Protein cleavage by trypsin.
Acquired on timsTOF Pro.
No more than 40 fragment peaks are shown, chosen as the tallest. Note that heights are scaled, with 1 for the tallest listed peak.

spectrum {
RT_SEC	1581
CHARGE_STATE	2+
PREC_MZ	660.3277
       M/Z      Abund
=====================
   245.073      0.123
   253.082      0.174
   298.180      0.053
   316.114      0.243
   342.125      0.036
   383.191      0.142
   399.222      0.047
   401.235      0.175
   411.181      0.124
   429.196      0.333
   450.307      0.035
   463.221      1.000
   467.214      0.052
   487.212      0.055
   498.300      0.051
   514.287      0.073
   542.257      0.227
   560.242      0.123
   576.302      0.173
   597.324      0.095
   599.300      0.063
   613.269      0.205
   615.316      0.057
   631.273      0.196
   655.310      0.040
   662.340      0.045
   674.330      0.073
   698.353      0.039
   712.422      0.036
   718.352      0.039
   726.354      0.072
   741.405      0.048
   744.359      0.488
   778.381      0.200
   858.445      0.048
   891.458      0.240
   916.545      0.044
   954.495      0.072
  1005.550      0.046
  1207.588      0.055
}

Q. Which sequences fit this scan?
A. EDAIIMALPISM(+15.99)
Est. probability: 0.99
Lower-ranked matches: none in contention

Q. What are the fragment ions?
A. 245.073 (b2), 253.082 (y2), 316.114 (b3), 399.222 (y4-CH4SO), 411.181 (b4-H2O), 429.196 (b4), 463.221 (y4), 576.302 (y5), 655.310 (b6-H2O), 726.354 (b7-H2O), 744.359 (b7), 778.381 (y7), 891.458 (y8), 954.495 (b9)

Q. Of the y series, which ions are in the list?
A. y2, y4, y5, y7 and y8.

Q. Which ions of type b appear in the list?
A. b2, b3, b4, b7 and b9.

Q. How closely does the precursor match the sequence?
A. The m/z calculates to 660.3329, so the error is -7.9 ppm.

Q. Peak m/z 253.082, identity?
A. The peak at m/z 253.082 is the ion y2, which here means the last 2 residues (SM), charge 1+.